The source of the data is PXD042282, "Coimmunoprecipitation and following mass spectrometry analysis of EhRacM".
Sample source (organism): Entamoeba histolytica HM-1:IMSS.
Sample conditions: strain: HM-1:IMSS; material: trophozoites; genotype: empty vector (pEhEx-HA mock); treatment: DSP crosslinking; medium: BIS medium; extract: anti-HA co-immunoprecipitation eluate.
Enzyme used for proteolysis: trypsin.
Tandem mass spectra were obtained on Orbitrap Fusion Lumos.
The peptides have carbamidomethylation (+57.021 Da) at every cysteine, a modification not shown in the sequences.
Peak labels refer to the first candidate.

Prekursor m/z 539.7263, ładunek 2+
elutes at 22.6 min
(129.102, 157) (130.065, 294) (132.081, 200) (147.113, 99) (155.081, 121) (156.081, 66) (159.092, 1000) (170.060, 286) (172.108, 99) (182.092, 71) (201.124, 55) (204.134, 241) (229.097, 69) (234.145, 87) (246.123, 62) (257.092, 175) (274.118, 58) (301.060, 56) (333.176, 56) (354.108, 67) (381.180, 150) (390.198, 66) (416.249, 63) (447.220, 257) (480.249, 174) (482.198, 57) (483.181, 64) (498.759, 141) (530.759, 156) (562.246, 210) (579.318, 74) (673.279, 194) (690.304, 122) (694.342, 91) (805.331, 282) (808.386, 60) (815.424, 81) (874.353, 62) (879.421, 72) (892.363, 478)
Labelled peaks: {"147.113": "y1", "204.134": "y2", "333.176": "y3", "390.198": "y4", "447.220": "y5", "562.246": "y6", "690.304": "y7", "805.331": "y8", "892.363": "y9", "274.118": "b2", "129.102": "y1-H2O", "673.279": "y7-NH3", "874.353": "y9-H2O", "246.123": "a2", "159.092": "immonium W"}
Suggested sequence: WSDQDGGEGK
How sure: 99%
Elemental formula: C44H63N13O19
Precursor mass error: +1.6 ppm
Cleavages seen: 9 of 9
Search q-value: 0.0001
From protein: MIB/HERC2 domain-containing protein (EHI_181140, C4M602)
Residues: 171-180
Species: Entamoeba histolytica
Order not fixed by the main ion series: none
Probable co-eluting peptide: QAANDVVM(+15.99)SK (2+), giving y2 234.145, y3 381.180, y4 480.249, y5 579.318, y6 694.342, y7 808.386, y8 879.421